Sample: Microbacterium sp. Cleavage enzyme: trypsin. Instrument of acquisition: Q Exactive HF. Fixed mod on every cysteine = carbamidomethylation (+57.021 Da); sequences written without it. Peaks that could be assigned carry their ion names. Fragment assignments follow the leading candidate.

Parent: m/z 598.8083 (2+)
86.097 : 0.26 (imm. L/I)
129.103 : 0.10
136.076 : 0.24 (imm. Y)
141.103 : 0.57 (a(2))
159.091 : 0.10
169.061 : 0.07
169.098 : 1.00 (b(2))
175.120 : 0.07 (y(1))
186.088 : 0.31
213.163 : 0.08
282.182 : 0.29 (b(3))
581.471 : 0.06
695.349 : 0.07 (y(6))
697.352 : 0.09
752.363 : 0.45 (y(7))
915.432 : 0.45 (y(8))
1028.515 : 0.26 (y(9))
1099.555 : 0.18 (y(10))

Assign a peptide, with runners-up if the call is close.
PALYGAQYSAR
P(correct): 99%

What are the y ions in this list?
y1, y6, y7, y8, y9 and y10.

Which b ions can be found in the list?
b2 and b3.

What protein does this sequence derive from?
Diaminopimelate decarboxylase (lysA, A0ACD4B2F0, Microbacterium maritypicum), residues 359 to 369.

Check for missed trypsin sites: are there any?
Missed sites: 0.